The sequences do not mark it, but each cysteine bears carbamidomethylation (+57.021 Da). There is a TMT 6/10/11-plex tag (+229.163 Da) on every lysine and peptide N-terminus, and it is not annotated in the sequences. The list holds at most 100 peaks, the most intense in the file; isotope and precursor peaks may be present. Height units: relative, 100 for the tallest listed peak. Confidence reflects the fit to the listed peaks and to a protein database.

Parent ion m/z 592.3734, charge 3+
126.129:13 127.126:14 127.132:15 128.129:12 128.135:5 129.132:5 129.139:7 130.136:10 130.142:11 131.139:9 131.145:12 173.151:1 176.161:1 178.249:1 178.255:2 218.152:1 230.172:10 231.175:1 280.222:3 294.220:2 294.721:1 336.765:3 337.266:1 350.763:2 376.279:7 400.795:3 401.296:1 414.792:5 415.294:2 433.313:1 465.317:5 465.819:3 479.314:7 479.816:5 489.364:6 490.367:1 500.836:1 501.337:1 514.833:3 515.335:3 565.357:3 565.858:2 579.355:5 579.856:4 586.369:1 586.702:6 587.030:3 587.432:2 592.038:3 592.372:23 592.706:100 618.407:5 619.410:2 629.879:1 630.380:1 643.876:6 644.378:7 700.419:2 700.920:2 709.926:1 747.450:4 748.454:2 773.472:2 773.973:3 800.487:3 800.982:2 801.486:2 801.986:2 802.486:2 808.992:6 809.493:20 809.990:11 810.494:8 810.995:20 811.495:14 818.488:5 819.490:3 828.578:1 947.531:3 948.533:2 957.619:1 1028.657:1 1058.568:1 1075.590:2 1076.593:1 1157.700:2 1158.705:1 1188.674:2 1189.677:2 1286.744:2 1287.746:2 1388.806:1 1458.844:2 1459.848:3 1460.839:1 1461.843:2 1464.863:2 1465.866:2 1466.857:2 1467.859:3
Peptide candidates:
* KLQEAEELK [99%]
Mods: only the fixed ones; Error: +9.8 ppm; Explained intensity: 52%; Cleavages seen: 8 of 8; Source protein: Signal recognition particle receptor FtsY (ftsY, B8FRM3); Protein's organism: Desulfitobacterium hafniense; Precursor neutral mass: 1774.098 Da; Stretches of unproven order: none
Assignments: 592.372 = parent+++, 127.132 = tag reporter, 127.126 = tag reporter, 126.129 = tag reporter, 131.145 = tag reporter, 128.129 = tag reporter, 130.142 = tag reporter, 230.172 = intact tag, 130.136 = tag reporter, 131.139 = tag reporter, 479.314 = b4++, 376.279 = y1+, 129.139 = tag reporter, 644.378 = b7++ iso1, 643.876 = b7++, 489.364 = y2+, 586.702 = parent-NH3+++, 479.816 = b4++ iso1, 818.488 = y5+, 579.355 = b6++, 618.407 = y3+, 128.135 = tag reporter, 414.792 = b3++, 129.132 = tag reporter, 579.856 = b6++ iso1, 747.450 = y4+, 514.833 = b5++, 515.335 = b5++ iso1, 819.490 = y5+ iso1, 947.531 = y6+, 1189.677 = y8+ iso1, 700.920 = b8++ iso1, 587.432 = b1+, 948.533 = y6+ iso1, 415.294 = b3++ iso1, 294.220 = b1++, 1157.700 = b6+, 1287.746 = b7+ iso1, 1286.744 = b7+, 748.454 = y4+ iso1, 700.419 = b8++, 350.763 = b2++, 1188.674 = y8+, 1075.590 = y7+, 619.410 = y3+ iso1, 490.367 = y2+ iso1, 586.369 = parent-H2O+++, 1076.593 = y7+ iso1, 1158.705 = b6+ iso1, 957.619 = b4+, 1058.568 = y7-NH3+, 828.578 = b3+, 294.721 = b1++ iso1, 1028.657 = b5+, 231.175 = intact tag iso1

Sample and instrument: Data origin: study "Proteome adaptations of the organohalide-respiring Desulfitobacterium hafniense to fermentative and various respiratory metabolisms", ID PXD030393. Sample source (organism): Desulfitobacterium hafniense DCB-2. Experimental condition: strain: DCB-2; material: cells; extract: OFF-Gel peptide fraction; fraction: 03. Digested with trypsin. These are HCD spectra acquired on Orbitrap Fusion Lumos.